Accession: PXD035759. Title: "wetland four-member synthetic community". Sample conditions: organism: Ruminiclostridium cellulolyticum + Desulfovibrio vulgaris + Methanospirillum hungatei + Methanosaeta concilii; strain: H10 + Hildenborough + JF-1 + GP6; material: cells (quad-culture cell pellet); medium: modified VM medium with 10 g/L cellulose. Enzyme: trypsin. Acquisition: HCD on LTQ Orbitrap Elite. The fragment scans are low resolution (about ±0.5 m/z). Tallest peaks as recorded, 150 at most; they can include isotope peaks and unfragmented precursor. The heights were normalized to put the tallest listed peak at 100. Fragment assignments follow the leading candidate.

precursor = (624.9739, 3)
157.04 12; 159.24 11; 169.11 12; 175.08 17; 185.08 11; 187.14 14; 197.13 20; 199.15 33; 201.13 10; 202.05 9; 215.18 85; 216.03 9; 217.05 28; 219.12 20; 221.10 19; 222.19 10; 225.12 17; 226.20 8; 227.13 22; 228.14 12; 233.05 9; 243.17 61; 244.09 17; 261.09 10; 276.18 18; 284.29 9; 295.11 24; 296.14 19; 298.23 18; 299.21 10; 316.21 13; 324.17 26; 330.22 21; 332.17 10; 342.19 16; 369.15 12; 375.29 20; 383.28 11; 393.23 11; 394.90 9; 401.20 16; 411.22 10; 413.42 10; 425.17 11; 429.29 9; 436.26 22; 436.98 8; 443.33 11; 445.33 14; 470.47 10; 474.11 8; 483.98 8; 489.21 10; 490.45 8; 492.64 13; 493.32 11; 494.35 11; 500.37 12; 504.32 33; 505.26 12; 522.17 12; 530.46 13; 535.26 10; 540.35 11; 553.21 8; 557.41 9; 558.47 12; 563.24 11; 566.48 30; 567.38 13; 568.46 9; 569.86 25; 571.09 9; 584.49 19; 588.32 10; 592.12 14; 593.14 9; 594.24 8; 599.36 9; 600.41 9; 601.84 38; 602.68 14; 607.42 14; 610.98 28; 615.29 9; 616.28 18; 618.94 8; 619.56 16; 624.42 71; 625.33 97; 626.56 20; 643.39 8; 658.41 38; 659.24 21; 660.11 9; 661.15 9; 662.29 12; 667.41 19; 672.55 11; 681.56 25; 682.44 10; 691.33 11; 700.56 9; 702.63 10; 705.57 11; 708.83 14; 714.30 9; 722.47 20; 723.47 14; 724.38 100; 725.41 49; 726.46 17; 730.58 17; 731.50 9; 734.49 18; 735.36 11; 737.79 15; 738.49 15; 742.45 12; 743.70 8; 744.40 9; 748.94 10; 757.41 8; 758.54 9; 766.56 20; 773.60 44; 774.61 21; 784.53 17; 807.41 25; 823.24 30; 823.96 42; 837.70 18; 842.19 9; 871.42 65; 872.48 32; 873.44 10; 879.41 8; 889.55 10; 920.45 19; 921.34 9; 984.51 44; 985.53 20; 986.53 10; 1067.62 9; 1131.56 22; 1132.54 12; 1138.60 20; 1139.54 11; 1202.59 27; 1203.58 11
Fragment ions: 724.38 (y6) | 215.18 (a2) | 871.42 (y7) | 243.17 (b2) | 725.41 (y6 isotope) | 984.51 (y8) | 658.41 (y11++) | 601.84 (y10++) | 504.32 (y4) | 566.48 (y9++ or b10-H2O++) | 1202.59 (y10) | 324.17 (b3-H2O) | 1131.56 (y9) | 766.56 (y13++) | 985.53 (y8 isotope) | 375.29 (y3) | 667.41 (y5) | 276.18 (y2) | 225.12 (b2-H2O) | 175.08 (y1) | 342.19 (b3) | 445.33 (b8++) | 505.26 (y4 isotope) | 742.45 (b7) | 1132.54 (y9 isotope) | 1203.58 (y10 isotope) | 411.22 (b4-H2O) | 889.55 (b8) | 429.29 (b4) | 643.39 (a6)
Match: ELVSEIAM(ox)LM(ox)GYEVTR [0.99]
Modified residues: oxidation on M8 and oxidation on M10 | Molecular formula: C80H133N19O28S2 | Theoretical neutral mass: 1871.9009 Da | Bond coverage: 14 of 15 | Organism: Ruminiclostridium cellulolyticum | Measured neutral mass: 1871.900 Da | Residues the ladder does not order: E1-L2